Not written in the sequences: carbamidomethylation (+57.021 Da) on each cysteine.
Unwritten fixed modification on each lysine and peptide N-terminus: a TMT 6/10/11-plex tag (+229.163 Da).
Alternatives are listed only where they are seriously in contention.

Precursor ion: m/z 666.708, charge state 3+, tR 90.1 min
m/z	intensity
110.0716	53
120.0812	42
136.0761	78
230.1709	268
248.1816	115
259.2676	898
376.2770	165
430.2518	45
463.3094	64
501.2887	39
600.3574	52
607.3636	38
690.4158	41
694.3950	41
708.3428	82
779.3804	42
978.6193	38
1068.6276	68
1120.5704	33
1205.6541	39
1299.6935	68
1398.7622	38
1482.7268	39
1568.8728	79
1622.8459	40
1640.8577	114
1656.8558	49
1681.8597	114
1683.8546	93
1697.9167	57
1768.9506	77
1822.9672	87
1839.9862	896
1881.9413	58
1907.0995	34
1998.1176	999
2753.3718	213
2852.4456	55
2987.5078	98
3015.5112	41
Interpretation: AEAVVCAPALFLEK with a sodium ion in place of a proton (+21.982 Da); the site is not settled (0.40)
Interpreted peaks: imm F (120.0812); tag ion (230.1709); y1 (376.2770); b2 (430.2518); b3 (501.2887); b4 (600.3574); y7 (1068.6276); y9 (1299.6935); y10 (1398.7622); y12 (1568.8728); b13 (1622.8459); y13 (1697.9167); precursor (1998.1176)

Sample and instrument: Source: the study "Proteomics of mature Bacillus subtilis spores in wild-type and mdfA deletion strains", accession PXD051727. Taxonomy: Bacillus subtilis PY79. The sample: strain: PY79; material: mature spores; extract: high pH reversed-phase peptide fraction; fraction: 6. Proteolysis: trypsin. Acquisition was done on Orbitrap Fusion.